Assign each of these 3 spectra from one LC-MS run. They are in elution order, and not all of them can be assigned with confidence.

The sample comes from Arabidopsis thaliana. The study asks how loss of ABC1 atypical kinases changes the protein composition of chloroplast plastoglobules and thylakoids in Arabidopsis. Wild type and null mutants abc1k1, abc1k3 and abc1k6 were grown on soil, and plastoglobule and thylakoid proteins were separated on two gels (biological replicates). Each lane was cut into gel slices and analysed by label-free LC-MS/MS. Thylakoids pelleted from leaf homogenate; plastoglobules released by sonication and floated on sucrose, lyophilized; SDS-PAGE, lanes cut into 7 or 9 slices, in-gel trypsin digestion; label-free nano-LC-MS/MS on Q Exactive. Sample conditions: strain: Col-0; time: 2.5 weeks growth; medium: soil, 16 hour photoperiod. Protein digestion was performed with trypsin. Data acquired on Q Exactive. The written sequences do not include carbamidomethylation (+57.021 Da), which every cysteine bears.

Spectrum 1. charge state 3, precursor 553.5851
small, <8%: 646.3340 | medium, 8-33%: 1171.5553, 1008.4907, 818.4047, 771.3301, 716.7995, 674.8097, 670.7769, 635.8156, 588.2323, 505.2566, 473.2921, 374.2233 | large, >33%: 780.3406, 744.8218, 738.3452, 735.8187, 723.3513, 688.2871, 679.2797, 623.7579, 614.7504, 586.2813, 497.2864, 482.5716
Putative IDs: not identified
Precursor neutral mass: 1657.733 Da

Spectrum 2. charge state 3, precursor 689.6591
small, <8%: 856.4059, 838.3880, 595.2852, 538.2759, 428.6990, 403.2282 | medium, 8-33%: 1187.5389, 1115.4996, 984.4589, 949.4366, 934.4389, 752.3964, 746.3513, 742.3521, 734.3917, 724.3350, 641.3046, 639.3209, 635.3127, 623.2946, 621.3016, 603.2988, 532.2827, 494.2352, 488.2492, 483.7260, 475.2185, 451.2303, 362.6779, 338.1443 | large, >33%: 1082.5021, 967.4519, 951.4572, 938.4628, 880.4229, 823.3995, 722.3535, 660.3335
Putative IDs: no reliable match
Precursor neutral mass: 2065.955 Da

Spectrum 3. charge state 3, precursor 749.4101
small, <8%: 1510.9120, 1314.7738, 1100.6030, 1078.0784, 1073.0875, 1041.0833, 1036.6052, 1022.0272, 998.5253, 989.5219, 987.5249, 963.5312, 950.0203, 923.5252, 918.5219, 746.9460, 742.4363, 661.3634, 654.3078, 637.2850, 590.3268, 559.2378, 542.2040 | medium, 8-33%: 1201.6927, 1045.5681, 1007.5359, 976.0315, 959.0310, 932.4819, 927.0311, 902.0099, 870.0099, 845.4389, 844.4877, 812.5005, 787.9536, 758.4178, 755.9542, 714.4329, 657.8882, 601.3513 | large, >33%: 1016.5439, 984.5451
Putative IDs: no peptide assigned
Precursor neutral mass: 2245.208 Da